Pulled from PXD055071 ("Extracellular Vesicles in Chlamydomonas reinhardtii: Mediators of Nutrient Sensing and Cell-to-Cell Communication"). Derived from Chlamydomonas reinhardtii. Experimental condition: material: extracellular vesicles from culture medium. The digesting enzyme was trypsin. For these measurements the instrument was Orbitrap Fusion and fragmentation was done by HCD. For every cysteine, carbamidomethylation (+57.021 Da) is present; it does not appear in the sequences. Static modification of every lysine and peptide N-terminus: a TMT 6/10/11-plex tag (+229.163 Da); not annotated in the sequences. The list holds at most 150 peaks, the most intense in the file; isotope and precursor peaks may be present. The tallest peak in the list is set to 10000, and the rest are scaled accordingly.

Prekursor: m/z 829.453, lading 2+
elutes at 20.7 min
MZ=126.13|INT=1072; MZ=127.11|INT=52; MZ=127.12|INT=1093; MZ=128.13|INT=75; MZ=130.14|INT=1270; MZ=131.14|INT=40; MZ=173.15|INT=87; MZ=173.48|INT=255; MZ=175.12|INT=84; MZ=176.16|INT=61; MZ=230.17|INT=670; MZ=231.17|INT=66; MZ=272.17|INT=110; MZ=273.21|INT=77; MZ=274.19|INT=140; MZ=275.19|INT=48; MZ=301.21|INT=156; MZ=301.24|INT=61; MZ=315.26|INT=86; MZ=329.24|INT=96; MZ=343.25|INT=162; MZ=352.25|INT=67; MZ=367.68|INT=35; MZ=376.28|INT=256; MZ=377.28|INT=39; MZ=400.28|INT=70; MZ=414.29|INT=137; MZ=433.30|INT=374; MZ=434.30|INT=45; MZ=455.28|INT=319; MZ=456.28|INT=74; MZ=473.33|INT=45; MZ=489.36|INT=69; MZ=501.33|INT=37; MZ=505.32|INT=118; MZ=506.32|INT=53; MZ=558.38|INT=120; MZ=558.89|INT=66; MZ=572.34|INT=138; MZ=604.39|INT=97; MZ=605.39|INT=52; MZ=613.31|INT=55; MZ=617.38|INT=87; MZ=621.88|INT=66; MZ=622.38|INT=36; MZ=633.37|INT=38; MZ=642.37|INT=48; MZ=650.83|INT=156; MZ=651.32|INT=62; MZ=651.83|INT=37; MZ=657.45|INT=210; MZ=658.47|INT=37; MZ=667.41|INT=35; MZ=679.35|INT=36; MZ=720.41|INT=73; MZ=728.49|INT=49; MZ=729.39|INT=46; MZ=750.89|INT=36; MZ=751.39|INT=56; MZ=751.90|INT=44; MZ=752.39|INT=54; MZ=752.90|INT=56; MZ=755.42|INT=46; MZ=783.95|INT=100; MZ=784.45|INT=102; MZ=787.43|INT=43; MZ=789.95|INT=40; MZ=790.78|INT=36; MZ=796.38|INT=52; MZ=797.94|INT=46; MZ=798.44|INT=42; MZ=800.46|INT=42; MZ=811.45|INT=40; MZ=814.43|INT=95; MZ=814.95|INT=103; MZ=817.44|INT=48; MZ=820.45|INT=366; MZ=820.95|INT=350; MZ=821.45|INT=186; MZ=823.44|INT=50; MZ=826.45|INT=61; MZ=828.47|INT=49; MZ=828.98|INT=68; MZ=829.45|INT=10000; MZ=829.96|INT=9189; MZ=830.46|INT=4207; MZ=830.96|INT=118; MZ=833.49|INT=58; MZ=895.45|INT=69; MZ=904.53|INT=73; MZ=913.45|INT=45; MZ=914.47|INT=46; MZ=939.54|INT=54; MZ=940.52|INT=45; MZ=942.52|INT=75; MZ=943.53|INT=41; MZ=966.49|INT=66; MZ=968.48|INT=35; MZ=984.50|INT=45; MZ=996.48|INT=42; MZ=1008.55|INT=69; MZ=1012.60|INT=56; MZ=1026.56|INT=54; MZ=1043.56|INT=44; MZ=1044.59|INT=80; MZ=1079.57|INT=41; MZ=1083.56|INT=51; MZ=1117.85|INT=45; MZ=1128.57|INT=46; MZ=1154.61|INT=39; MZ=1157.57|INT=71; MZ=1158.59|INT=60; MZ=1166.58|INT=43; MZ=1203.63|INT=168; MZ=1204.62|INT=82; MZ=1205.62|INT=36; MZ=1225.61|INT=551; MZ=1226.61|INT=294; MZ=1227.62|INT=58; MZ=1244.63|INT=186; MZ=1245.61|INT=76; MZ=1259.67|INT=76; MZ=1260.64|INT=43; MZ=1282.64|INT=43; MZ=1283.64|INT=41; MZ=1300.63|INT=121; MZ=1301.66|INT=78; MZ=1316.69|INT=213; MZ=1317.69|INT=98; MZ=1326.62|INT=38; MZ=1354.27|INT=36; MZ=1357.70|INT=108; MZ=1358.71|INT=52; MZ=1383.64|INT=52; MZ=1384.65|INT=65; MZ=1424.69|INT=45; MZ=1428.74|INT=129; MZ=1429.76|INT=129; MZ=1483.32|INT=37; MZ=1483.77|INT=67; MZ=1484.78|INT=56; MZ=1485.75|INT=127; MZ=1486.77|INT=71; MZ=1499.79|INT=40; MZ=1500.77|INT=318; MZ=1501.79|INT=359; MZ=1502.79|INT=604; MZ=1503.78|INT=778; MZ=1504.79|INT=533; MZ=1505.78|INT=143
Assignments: 829.45 [parent^2+] | 829.96 [parent^2+ isotope] | 830.46 [parent^2+ 2nd isotope] | 130.14 [tag reporter] | 127.12 [tag reporter] | 126.13 [tag reporter] | 230.17 [intact tag] | 1225.61 [b10] | 433.30 [y2] | 820.45 [parent-H2O^2+] | 820.95 [parent-H2O^2+ isotope] | 1226.61 [b10 isotope] | 376.28 [y1] | 1244.63 [y10] | 821.45 [parent-H2O^2+ 2nd isotope] | 301.21 [b1] | 414.29 [b2] | 830.96 [parent^2+ 3rd isotope] | 1357.70 [y11] | 273.21 [a1] | 128.13 [tag reporter] | 1157.57 [y9] | 231.17 [intact tag isotope] | 1227.62 [b10 2nd isotope] | 1358.71 [y11 isotope] | 823.44 [y6-H2O] | 817.44 [b6] | 940.52 [y7] | 473.33 [a3] | 434.30 [y2 isotope] | 1282.64 [b11] | 1283.64 [b11 isotope] | 131.14 [tag reporter] | 377.28 [y1 isotope] | 501.33 [b3] | 679.35 [y11^2+]
Possible identities:
  AISGCVLSADGK + a sodium ion in place of a proton (+21.982 Da) (site open), 0.90